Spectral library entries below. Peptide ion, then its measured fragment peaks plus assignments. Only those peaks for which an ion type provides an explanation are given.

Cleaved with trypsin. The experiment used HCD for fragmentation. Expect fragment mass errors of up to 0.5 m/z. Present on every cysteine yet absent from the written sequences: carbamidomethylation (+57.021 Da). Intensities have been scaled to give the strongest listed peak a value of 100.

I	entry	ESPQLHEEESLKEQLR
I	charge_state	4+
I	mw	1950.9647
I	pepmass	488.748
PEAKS
175.16 29 (y1), 189.08 20 (a2), 199.10 18 (b2-H2O), 296.14 19 (b3-H2O), 337.30 16 (y5++), 416.35 37 (y3), 466.85 23 (y11+++ or b8-H2O++), 545.37 100 (y4),
546.37 36 (y4 13C), 673.48 57 (y5), 674.49 26 (y5 13C), 699.44 22 (y11++), 786.57 16 (y6), 1002.65 13 (y8), 1131.76 17 (y9), 1260.77 15 (y10)
//
How sure: 99%